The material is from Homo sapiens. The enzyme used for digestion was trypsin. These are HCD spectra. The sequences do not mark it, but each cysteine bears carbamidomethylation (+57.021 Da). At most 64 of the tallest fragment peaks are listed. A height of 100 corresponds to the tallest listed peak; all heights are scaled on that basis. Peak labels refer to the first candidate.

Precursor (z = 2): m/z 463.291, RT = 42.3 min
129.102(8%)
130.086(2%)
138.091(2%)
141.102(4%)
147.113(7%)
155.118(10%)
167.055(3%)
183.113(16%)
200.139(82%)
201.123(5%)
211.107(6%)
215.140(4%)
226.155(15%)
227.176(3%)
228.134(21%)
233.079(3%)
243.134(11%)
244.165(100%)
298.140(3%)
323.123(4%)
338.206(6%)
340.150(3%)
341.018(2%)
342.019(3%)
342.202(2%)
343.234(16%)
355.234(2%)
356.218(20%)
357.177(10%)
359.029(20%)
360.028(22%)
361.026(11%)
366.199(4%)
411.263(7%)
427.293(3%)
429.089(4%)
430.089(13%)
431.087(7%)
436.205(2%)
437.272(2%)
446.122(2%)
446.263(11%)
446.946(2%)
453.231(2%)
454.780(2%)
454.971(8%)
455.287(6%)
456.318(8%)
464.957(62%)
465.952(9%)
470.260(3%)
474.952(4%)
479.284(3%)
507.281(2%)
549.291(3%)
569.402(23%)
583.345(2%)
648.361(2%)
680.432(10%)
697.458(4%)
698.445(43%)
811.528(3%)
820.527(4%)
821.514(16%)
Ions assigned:
244.165,y2
200.139,a2
698.445,y6
569.402,y5
228.134,b2
356.218,int LQ[+0.9840]L
343.234,y3
226.155,y2-H2O
243.134,int LQ[+0.9840]
357.177,b3
456.318,y4
129.102,y1-H2O
147.113,y1
211.107,b2-NH3
455.287,int Q[+0.9840]LLV
215.140,int LQ[+0.9840]-CO
340.150,b3-NH3
470.260,b4
227.176,int LL
811.528,y7
583.345,b5
130.086,y1-NH3
454.780,parent-NH3(2+)
453.231,b4-NH3
Proposed peptides:
  NLQ[+0.9840]LLVPK 99%
PTMs: deamidation on Q3 | Chemical formula: C43H76N10O12 | Intensity explained: 57% | Cleavages seen: 7 of 7 | Species: Homo sapiens | Observed mass: 924.567 Da | Residues the ladder does not order: none